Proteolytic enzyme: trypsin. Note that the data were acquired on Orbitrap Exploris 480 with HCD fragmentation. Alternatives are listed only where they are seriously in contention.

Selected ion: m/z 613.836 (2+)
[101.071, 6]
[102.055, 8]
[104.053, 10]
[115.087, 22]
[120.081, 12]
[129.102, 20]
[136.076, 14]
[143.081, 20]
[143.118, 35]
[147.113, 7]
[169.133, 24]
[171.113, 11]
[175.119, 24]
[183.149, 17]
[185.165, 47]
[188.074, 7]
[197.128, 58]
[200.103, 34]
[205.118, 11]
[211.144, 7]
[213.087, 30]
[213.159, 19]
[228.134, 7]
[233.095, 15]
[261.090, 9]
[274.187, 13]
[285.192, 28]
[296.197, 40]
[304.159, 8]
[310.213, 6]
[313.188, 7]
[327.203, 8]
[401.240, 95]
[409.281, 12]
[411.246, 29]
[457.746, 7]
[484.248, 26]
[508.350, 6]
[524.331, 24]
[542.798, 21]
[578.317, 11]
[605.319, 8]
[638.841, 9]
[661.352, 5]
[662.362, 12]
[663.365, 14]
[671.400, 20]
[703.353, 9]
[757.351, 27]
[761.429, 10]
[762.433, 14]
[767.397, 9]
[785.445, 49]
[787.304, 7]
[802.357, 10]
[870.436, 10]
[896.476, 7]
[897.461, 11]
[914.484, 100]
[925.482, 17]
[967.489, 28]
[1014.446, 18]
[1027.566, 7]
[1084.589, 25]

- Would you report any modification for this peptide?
  No.

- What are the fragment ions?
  {"immonium E": 102.06, "a2": 115.09, "immonium F": 120.08, "b2": 143.08, "y1": 175.12, "b3": 200.10, "y2": 274.19, "a4": 285.19, "b4": 313.19, "y3": 411.25, "y7++": 457.75, "y4": 524.33, "y9++": 542.80, "y10++": 578.32, "p-NH3++": 605.32, "y5": 671.40, "y6": 785.45, "y7-H2O": 896.48, "y7-NH3": 897.46, "y7": 914.48, "y8": 1027.57, "y9": 1084.59}

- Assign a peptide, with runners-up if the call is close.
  {"AAGIENFIHVR": "99%"}

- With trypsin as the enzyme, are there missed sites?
  None.

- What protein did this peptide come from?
  Methylmalonyl-CoA mutase small subunit (BT_2091, Q8A5Z5, Bacteroides thetaiotaomicron), residues 607 to 617; number of other genes with the same peptide: 3.